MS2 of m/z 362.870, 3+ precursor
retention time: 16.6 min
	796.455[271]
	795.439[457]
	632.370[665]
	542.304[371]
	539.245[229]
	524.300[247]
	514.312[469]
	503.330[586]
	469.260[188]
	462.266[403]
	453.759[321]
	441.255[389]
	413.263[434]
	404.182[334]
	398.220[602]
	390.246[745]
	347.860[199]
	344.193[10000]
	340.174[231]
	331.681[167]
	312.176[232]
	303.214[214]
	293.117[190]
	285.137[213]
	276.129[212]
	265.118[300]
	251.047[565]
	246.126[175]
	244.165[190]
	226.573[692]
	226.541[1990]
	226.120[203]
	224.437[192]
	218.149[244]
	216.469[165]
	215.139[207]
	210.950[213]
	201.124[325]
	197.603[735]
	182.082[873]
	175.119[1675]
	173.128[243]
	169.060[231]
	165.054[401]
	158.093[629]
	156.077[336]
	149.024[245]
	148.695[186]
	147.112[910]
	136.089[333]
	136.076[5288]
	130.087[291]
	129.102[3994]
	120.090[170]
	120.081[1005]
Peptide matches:
1. YKYELSKR | 99%
Mods: none
Formula: C50H79N13O14
Calculated mass: 1085.5869 Da
Matched intensity: 29%
Cleavages seen: 7 of 7
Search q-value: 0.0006
Taxon: Fervidobacterium changbaicum
Measured neutral mass: 1085.588 Da
Fragment matches: 175.119 y1 | 303.214 y2 | 390.246 y3 | 503.330 y4 | 632.370 y5 | 795.439 y6 | 398.220 y6(2+) | 462.266 y7(2+) | 158.093 y1-17 | 453.759 y7-17(2+) | 340.174 b5-18(2+) | 136.076 imm Y

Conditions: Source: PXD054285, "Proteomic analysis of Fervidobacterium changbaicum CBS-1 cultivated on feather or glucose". Sample origin: Fervidobacterium changbaicum. The sample: strain: CBS-1; genome: CP026721. The digestion used trypsin. Which instrument? Orbitrap Exploris 480.